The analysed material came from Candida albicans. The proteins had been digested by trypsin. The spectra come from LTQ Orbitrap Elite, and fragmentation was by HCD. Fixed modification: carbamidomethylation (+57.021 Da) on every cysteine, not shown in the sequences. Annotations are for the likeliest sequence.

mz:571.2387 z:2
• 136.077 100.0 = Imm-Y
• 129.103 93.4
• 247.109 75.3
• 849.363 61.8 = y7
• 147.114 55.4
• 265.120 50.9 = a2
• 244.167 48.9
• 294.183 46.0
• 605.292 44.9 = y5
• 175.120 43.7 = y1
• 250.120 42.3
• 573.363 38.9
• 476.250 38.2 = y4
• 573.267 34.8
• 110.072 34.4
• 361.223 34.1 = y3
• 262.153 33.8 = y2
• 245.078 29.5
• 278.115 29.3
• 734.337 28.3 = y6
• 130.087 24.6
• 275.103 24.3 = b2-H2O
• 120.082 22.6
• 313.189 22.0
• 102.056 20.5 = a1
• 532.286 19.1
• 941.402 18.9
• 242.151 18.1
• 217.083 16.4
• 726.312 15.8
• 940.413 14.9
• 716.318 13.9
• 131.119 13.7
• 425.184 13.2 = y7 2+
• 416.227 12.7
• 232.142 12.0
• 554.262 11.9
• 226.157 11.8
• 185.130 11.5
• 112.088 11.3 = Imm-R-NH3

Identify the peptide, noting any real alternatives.
EYDEEDVSR
Certainty: almost certain

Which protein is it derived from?
Arf family guanine nucleotide exchange factor (SEC7, Q5ANF9), residues 998 to 1006.

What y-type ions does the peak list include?
y1, y2, y3, y4, y5, y6 and y7.

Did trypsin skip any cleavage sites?
Count: 0.

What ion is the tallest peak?
The ion Imm-Y accounts for m/z 136.077: the immonium ion of tyrosine.